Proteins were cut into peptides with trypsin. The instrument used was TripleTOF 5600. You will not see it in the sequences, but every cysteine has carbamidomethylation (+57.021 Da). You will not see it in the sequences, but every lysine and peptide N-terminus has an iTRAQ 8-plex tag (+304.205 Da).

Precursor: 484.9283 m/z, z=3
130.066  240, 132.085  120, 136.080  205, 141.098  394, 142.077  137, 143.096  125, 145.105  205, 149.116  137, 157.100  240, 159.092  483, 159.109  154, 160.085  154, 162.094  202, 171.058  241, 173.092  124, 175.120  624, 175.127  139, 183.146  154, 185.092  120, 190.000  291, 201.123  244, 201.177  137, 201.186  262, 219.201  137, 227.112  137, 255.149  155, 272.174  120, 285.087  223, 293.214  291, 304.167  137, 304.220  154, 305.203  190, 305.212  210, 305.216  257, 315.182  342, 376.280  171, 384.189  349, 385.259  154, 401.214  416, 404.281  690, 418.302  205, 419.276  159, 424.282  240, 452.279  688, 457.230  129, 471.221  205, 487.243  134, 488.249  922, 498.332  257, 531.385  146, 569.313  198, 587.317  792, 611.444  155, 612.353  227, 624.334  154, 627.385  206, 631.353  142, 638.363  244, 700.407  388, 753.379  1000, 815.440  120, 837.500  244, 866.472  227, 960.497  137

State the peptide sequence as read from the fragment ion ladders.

Neutral precursor mass: 1451.763 Da, from m/z 484.9283 at charge 3+.

The y series goes from the C-terminus, and its starting value is water plus a proton (19.018):
y1 175.120: +156.102 = R
y2 304.167: +129.047 = E
y3 401.214: +97.047 = P
y4 488.249: +87.035 = S
y5 587.317: +99.068 = V
y6 700.407: +113.090 = L/I
y7 815.440: +115.033 = D
The whole peptide (MH+) lies 637.33 above the last y ion, matching possibly M(+15.99) + W, after taking off the terminal +304.21

b ladder from the N-terminus, baseline proton = 1.007:
b1 452.279: +451.272 = F with the terminal +304.21
b2 638.363: +186.084 = W
b3 753.379: +115.016 = D
b4 866.472: +113.093 = L/I

Calculated mass 1451.772 Da; matched peptide FWDLVSPER. The steps do not tell L from I, so the letters chosen there are not shown by the ladders.

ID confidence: 0.99
Fragment assignments: 159.092 (imm W), 175.120 (y1), 185.092 (internal SP), 304.167 (y2), 305.212 (tag ion), 384.189 (y3-NH3), 401.214 (y3), 424.282 (a1), 452.279 (b1), 471.221 (y4-NH3), 488.249 (y4), 569.313 (y5-H2O), 587.317 (y5), 638.363 (b2), 700.407 (y6), 753.379 (b3), 815.440 (y7), 866.472 (b4)